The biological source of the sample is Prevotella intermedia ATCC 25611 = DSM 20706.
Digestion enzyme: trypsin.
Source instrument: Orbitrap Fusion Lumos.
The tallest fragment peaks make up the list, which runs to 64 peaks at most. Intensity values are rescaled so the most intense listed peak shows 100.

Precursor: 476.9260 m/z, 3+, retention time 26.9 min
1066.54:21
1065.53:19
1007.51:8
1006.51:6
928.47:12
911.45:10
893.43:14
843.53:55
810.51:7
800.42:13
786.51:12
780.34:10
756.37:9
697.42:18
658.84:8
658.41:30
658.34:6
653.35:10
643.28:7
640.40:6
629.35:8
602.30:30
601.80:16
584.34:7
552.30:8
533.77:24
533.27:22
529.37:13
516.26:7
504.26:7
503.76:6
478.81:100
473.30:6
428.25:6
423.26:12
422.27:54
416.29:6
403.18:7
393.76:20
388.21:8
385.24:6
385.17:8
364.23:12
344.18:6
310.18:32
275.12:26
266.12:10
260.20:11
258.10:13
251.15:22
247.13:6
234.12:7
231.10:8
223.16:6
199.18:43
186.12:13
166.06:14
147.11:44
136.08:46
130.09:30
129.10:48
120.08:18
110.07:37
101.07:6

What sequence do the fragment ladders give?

Charge 3+ and m/z 476.9260 put the neutral mass of the precursor at 1427.756 Da.

With water plus a proton (19.018) as the starting point, the y ladder from the C-terminus reads:
y1 147.11: +128.09 = K
y2 310.18: +163.07 = Y
y3 423.26: +113.08 = L/I
y4 552.30: +129.04 = E
y5 653.35: +101.05 = T
y6 800.42: +147.07 = F
y7 928.47: +128.05 = Q
y8 1065.53: +137.06 = H
Beyond the last y ion, up to the whole peptide (MH+): 363.23 = a stretch that the mass alone does not identify

b-ion series, N-terminus onward, starting at 1.007 (a proton):
b ion 364.23: +363.22 = a stretch that the mass alone does not identify
b ion 629.35: +265.12 = a gap that fits H + Q (order open)
b ion 1006.51: +377.16 = a stretch that the mass alone does not identify
Subtract the last b ion from the whole peptide (MH+, less water): 404.24 = a stretch that the mass alone does not identify

The steps fix <363.22>HQFTELYK, where a mass stands for residues that they leave open. Mass does not tell L from I, so L stands for either.

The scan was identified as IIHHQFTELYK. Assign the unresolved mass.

Gap 363.22 -> IIH (363.227)
The whole peptide comes to 1427.756 Da, against 1427.756 measured.

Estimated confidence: near certain, 99%
Marked peaks: Q immonium 101.07, H immonium 110.07, F immonium 120.08, y1-18 129.10, y1-17 130.09, Y immonium 136.08, y1 147.11, a2 199.18, b4^2 251.15, y2 310.18, TEL internal 344.18, b3 364.23, IHH internal 388.21, HHQ internal 403.18, y3 423.26, b8^2 503.76, b8^2 M+1 504.26, y8^2 533.27, y8^2 M+1 533.77, y4 552.30, y9^2 601.80, b5 629.35, y5 653.35, y10^2 658.34, y10^2 M+1 658.84, y6 800.42, y7-17 911.45, y7 928.47, b8 1006.51, y8 1065.53, y8 M+1 1066.54